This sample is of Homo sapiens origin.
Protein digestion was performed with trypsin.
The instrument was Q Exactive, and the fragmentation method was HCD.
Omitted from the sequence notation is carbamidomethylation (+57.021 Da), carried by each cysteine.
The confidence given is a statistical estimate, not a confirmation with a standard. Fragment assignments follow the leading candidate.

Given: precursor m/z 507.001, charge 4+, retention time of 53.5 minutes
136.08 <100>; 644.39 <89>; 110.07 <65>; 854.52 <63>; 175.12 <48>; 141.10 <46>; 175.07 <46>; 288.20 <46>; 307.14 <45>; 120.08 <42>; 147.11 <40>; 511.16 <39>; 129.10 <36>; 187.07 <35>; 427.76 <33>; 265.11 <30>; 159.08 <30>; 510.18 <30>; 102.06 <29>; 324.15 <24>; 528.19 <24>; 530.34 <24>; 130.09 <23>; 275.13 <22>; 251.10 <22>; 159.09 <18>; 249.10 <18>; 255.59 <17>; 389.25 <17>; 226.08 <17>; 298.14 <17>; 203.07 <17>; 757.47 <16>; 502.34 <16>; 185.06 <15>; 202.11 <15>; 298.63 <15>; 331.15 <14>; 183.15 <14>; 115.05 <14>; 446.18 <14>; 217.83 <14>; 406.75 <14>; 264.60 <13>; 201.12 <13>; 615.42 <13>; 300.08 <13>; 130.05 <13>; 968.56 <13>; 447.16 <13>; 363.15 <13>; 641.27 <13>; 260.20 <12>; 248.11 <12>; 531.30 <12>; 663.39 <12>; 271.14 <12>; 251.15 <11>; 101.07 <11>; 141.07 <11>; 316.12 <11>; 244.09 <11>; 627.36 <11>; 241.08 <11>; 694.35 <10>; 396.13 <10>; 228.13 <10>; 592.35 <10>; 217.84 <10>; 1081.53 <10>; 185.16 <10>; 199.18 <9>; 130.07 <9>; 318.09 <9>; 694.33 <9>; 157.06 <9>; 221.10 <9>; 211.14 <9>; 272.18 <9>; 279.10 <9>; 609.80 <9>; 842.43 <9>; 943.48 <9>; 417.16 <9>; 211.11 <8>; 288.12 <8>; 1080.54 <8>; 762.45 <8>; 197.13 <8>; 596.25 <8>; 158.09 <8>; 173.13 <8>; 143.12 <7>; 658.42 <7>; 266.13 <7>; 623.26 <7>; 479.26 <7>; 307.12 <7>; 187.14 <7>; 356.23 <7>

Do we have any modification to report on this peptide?
Yes, as follows: oxidation on M3 and a diglycine remnant of ubiquitin on K14.

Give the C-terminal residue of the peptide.
Arginine, i.e. R.

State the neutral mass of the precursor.
From (m/z − 1.00728) × 4 we get 2023.975 Da.

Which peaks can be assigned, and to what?
y1 +R at 175.12, y2 +L at 288.20, y3 +K[GG] at 530.34, y4 +N at 644.39, y5 +L at 757.47, y6 +P at 854.52, y6 2+ at 427.76, y7 +N at 968.56, b2 +QH at 266.13, b4 +M[Oxidation]D at 528.19, b4 2+ at 264.60, b5 +I at 641.27, y1-NH3 at 158.09, y4-NH3 at 627.36, b2-H2O at 248.11, b2-NH3 at 249.10, b3-NH3 at 396.13, b4-H2O at 510.18, b4-NH3 at 511.16, b4-H2O 2+ at 255.59, b5-H2O at 623.26, b6-NH3 2+ at 363.15, a1 at 101.07, int TGE at 288.12, int GEE at 316.12, int TGEE at 417.16, imm. E at 102.06, imm. H at 110.07

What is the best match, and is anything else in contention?
QHM[Oxidation]DITGEENPLNK[GG]LR (prob. 99%)

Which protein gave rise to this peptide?
Aminopeptidase B (RNPEP, Q9H4A4), residues 381 to 396.

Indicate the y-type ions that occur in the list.
y1, y2, y3, y4, y5, y6 and y7.